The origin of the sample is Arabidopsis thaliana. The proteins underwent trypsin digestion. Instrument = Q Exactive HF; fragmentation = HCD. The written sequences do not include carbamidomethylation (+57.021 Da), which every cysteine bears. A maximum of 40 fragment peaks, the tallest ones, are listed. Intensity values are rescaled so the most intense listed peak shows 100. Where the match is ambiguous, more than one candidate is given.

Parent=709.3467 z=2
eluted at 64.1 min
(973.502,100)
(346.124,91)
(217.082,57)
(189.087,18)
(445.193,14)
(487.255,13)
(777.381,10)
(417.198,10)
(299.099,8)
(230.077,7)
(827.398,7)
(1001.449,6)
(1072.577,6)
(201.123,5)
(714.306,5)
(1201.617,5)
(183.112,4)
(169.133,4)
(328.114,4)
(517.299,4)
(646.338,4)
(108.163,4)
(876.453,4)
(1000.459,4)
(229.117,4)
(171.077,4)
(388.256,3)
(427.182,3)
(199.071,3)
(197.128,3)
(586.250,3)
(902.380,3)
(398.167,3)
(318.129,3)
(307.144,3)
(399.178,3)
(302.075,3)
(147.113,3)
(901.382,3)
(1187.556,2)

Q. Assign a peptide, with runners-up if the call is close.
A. SEEVPVMEEQLK [0.99]

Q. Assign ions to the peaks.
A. 973.502 (y8), 346.124 (b3), 217.082 (b2), 189.087 (a2), 445.193 (b4), 487.255 (y8(2+)), 777.381 (y6), 417.198 (a4), 1072.577 (y9), 201.123 (int EV-CO), 1201.617 (y10), 169.133 (int VP-CO), 328.114 (b3-H2O), 517.299 (y4), 646.338 (y5), 876.453 (y7), 229.117 (int EV), 388.256 (y3), 427.182 (b4-H2O), 199.071 (b2-H2O), 197.128 (int VP), 586.250 (int PVMEE), 318.129 (a3), 147.113 (y1)

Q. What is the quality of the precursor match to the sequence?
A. Calculated m/z: 709.3476; error: -1.3 ppm.